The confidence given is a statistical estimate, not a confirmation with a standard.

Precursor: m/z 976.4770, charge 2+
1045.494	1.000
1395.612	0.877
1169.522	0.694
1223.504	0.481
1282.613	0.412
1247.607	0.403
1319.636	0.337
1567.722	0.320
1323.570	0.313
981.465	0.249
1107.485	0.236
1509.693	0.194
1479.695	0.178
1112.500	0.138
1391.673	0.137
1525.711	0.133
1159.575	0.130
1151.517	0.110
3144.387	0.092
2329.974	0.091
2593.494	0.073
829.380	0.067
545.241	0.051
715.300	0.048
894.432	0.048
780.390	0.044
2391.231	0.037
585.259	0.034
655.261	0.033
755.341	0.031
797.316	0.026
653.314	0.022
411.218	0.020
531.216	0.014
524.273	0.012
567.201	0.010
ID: LEIANELGMSNYQQVDK (prob. 0.90)
Modifications: none
Elemental formula: C83H134N22O30S
Calculated monoisotopic mass: 1950.9357 Da
Source protein: Small, acid-soluble spore protein alpha (sspA, Q183C2)
Residues: 24-40
Species: Clostridioides difficile
Neutral mass: 1950.939 Da
Order not shown by the fragments: L1-A4, N5-E6, Y12-K17
Assigned peaks:
ion	m/z
b5-NH3	524.273
y10^2	585.259
b6-NH3	653.314
y6	780.390
y7	894.432
y8	981.465
y9	1112.500
y10-H2O	1151.517
y10	1169.522
y11	1282.613
y13	1525.711

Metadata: Source organism: Clostridioides difficile 630. The protein sample was treated with trypsin for digestion.